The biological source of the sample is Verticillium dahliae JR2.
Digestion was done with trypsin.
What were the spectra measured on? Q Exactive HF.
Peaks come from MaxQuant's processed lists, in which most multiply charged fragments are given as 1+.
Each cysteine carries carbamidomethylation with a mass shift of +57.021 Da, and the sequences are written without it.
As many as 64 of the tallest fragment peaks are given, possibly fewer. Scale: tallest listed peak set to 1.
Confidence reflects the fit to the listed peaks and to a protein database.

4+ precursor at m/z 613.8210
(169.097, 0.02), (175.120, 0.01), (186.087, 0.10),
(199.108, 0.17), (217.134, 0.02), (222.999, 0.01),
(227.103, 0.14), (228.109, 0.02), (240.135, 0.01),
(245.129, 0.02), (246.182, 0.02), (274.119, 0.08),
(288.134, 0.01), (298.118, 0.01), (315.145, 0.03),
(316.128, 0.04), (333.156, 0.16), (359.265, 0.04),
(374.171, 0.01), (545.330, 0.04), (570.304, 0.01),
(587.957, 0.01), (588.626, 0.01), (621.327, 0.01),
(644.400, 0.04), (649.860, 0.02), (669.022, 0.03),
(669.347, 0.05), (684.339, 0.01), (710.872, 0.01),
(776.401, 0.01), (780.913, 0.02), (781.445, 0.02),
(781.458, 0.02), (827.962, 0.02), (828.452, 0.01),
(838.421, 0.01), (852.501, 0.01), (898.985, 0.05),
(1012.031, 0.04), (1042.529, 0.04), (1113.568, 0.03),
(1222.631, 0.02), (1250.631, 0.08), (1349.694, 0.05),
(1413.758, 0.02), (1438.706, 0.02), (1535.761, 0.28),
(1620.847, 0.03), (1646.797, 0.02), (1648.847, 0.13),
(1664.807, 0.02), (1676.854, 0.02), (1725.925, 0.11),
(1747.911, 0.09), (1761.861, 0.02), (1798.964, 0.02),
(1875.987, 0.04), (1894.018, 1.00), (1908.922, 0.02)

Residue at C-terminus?
Lysine (K)

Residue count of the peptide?
Peptide length = 23 residues.

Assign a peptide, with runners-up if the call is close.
{"NAFPEPAASSRPVFEAHVADLVK": 0.99}

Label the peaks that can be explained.
mz,ion
1894.018,y18
199.108,internal PE-CO
333.156,b3
227.103,internal PE
1725.925,y16
186.087,b2
898.985,y17++
316.128,b3-NH3
545.330,y5
359.265,y3
1012.031,y19++
644.400,y6
315.145,b3-H2O
169.097,internal PA
245.129,internal FP
217.134,internal FP-CO
246.182,y2
781.458,y7
852.501,y8
240.135,internal PAA
374.171,internal FPE
570.304,internal PAASSR